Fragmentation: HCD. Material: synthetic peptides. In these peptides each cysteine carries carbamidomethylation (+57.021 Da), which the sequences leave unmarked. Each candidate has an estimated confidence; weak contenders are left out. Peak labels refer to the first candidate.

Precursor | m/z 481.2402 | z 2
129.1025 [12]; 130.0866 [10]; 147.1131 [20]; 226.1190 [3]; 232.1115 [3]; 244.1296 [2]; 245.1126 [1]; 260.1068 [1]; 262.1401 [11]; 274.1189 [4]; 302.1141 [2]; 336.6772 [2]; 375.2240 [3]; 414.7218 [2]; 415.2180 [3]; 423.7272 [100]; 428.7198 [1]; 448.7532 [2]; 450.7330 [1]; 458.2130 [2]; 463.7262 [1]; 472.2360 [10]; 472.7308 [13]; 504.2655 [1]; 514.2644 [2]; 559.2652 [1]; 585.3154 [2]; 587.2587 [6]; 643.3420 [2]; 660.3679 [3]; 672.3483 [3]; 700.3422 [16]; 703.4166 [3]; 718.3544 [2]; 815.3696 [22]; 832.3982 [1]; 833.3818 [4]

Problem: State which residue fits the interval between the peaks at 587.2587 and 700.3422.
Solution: They sit 113.0835 apart, and that matches leucine or isoleucine (L/I) (residue mass 113.0841).

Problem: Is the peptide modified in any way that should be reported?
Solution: No.

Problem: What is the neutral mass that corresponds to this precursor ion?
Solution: 960.466 Da = 2 × (m/z − 1.00728).

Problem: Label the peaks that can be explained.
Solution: 129.1025 -> y1-H2O | 130.0866 -> y1-NH3 | 147.1131 -> y1 | 244.1296 -> y2-H2O | 245.1126 -> y2-NH3 | 262.1401 -> y2 | 274.1189 -> a2 | 302.1141 -> b2 | 375.2240 -> y3 | 414.7218 -> y6-H2O 2+ | 415.2180 -> y6-NH3 2+ | 423.7272 -> y6 2+ | 458.2130 -> b3 | 472.2360 -> precursor-H2O 2+ | 472.7308 -> precursor-NH3 2+ | 504.2655 -> y4 | 514.2644 -> internal REID | 559.2652 -> a4 | 585.3154 -> internal WREI | 587.2587 -> b4 | 643.3420 -> y5-NH3 | 660.3679 -> y5 | 672.3483 -> a5 | 700.3422 -> b5 | 815.3696 -> b6

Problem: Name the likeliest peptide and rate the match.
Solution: DWREIDK
ID confidence: very strong
Lower-ranked matches: none close

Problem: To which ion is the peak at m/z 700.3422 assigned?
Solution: Peak at m/z 700.3422, assigned b5: the first 5 residues (DWREI), charge 1+.